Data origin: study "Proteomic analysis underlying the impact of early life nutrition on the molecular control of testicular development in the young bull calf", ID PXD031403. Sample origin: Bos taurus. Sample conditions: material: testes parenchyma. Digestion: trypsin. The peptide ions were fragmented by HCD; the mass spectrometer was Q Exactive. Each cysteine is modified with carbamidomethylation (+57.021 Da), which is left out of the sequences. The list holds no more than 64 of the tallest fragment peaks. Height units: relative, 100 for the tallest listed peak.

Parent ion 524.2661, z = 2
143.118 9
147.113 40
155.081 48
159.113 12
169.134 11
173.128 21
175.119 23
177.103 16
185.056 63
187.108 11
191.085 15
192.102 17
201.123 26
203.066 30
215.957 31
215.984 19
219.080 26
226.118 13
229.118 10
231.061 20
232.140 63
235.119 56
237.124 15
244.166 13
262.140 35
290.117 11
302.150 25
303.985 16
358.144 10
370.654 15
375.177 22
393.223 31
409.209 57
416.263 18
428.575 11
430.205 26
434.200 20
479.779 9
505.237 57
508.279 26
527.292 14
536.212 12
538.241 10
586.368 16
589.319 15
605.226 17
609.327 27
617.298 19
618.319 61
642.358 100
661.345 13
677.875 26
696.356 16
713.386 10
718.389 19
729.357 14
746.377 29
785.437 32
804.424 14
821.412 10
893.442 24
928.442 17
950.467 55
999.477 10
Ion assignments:
155.081,b2
175.119,y1
232.140,y2
302.150,b3
430.205,b4
434.200,y4
505.237,y5
618.319,y6
729.357,y7-NH3
746.377,y7
893.442,y8
950.467,y9
Assignment: PGFQLASDGR 0.99
Mods: none
Molecular formula: C45H70N14O15
Calculated mass: 1046.5145 Da
Error: +3.0 ppm
Share of listed intensity explained: 28%
Cleavages seen: 8 of 9
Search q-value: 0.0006
Protein's organism: Bos taurus
Order taken from the database: S7-D8